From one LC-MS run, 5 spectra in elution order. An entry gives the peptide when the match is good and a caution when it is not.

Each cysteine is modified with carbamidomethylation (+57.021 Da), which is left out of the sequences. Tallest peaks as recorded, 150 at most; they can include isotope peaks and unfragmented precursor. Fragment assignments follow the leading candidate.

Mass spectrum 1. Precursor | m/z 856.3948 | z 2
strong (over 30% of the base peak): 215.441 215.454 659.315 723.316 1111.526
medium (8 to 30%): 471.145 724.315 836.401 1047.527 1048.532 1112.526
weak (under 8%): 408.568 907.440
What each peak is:
m/z 723.32: y6
m/z 836.40: y7
m/z 907.44: y8
m/z 1111.53: y10
m/z 659.32: y6-CH4SO
m/z 1047.53: y10-CH4SO
m/z 471.15: b6-NH3
m/z 724.32: y6 isotope
m/z 1048.53: y10-CH4SO isotope
m/z 1112.53: y10 isotope
Top hit: SGGNN[+0.9840]GIGFAIPSNM[+15.9949]MK (0.70); else SGGN[+0.9840]NGIGFAIPSNM[+15.9949]MK (0.20)

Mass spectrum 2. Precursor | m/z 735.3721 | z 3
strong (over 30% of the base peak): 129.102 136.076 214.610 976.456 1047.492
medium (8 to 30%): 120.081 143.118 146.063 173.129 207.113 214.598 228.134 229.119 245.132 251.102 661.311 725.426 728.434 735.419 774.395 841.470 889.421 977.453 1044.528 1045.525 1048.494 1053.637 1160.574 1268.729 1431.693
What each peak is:
m/z 661.31: y5
m/z 774.40: y6
m/z 889.42: y7
m/z 976.46: y8
m/z 1047.49: y9
m/z 1160.57: y10
m/z 1044.53: b11
m/z 977.45: y8 isotope
m/z 1045.53: b11 isotope
m/z 1048.49: y9 isotope
Top hit: TKVN[+0.9840]SNIGASALASDIEEEVR (0.45); else TKVNSN[+0.9840]IGASALASDIEEEVR (0.45)

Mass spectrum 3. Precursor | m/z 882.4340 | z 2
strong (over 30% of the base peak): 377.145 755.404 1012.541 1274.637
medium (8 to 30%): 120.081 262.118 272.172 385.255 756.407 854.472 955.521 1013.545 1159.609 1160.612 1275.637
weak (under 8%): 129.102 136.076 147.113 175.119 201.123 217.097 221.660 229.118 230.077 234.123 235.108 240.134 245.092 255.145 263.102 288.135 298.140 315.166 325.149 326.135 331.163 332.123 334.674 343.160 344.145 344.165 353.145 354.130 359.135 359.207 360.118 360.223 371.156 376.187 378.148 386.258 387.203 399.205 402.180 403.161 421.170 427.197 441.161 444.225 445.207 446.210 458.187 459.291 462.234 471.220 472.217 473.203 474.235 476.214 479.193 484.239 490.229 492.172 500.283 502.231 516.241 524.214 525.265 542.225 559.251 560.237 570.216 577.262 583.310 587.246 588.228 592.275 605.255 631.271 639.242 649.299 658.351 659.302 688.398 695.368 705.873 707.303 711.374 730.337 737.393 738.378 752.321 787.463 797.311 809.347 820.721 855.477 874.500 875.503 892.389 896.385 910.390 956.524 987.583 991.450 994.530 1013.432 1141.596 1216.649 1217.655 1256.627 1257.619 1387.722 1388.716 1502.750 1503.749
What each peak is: none
Top hit: unassigned

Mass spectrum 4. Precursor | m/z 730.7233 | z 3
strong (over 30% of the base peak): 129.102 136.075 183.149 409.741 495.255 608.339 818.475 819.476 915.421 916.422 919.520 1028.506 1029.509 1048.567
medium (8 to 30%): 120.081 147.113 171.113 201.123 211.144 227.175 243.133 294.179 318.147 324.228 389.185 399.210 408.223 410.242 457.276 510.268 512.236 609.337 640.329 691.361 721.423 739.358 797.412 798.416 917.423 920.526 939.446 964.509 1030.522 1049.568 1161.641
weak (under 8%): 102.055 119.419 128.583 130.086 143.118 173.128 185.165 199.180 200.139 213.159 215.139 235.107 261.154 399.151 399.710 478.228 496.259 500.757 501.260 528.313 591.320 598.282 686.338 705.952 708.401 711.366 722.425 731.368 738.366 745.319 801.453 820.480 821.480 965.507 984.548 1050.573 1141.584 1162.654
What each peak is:
m/z 147.11: y1
m/z 294.18: y2
m/z 408.22: y3
m/z 495.26: y4
m/z 608.34: y5
m/z 721.42: y6
m/z 818.48: y7
m/z 409.74: y7^2+
m/z 919.52: y8
m/z 1048.57: y9
m/z 1161.64: y10
m/z 171.11: b2
m/z 318.15: b3
m/z 389.19: b4
m/z 915.42: b9
m/z 1028.51: b10
m/z 1141.58: b11
m/z 686.34: b13^2+
m/z 129.10: y1-H2O
m/z 130.09: y1-NH3
m/z 478.23: y4-NH3
m/z 801.45: y7-NH3
m/z 964.51: b10-CH4SO
m/z 143.12: a2
m/z 173.13: internal IS-CO
m/z 183.15: internal PI-CO
m/z 199.18: internal II-CO
m/z 200.14: internal AK
m/z 201.12: internal IS
m/z 211.14: internal PI
m/z 215.14: internal EI-CO
m/z 227.18: internal II
m/z 243.13: internal EI
m/z 324.23: internal PII
m/z 399.15: internal PN[+0.9840]GE
m/z 512.24: internal PN[+0.9840]GEI
m/z 102.06: Imm-E
m/z 120.08: Imm-F
m/z 410.24: y7^2+ isotope
m/z 496.26: y4 isotope
m/z 609.34: y5 isotope
m/z 722.43: y6 isotope
m/z 819.48: y7 isotope
m/z 820.48: y7 2nd isotope
m/z 821.48: y7 3rd isotope
m/z 916.42: b9 isotope
m/z 917.42: b9 2nd isotope
m/z 920.53: y8 isotope
m/z 965.51: b10-CH4SO isotope
m/z 1029.51: b10 isotope
m/z 1049.57: y9 isotope
m/z 1050.57: y9 2nd isotope
m/z 1162.65: y10 isotope
Top hit: GLM[+15.9949]AKPN[+0.9840]GEIIETPIISNFK at M+1 (0.90)
Mods: oxidation on M3 and deamidation on N7; Monoisotopic mass: 2188.1450 Da; Intensity explained: 76%

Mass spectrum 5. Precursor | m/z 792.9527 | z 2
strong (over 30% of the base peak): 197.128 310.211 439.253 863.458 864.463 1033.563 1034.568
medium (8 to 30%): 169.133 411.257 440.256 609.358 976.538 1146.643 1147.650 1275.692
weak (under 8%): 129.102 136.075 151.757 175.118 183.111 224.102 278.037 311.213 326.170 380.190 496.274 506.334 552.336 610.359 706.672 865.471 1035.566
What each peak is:
m/z 175.12: y1
m/z 863.46: y7
m/z 976.54: y8
m/z 1033.56: y9
m/z 1146.64: y10
m/z 1275.69: y11
m/z 197.13: b2
m/z 310.21: b3
m/z 439.25: b4
m/z 552.34: b5
m/z 609.36: b6
m/z 169.13: a2
m/z 411.26: a4
m/z 136.08: Imm-Y
m/z 311.21: b3 isotope
m/z 440.26: b4 isotope
m/z 610.36: b6 isotope
m/z 864.46: y7 isotope
m/z 865.47: y7 2nd isotope
m/z 1034.57: y9 isotope
m/z 1035.57: y9 2nd isotope
m/z 1147.65: y10 isotope
Top hit: [+26.0157]-LGIELGLPSELVYR (0.90)
Mods: an acetaldehyde adduct on the N-terminus; Monoisotopic mass: 1583.8923 Da; Intensity explained: 93%; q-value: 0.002

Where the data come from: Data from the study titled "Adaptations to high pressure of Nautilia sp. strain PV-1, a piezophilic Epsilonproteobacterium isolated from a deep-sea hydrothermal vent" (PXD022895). The sample comes from Nautilia sp. PV-1. Recorded for this sample: strain: PV-1; material: cells; genome: NZ_CP026530. The protease here was trypsin. The experiment used Q Exactive HF as its mass spectrometer.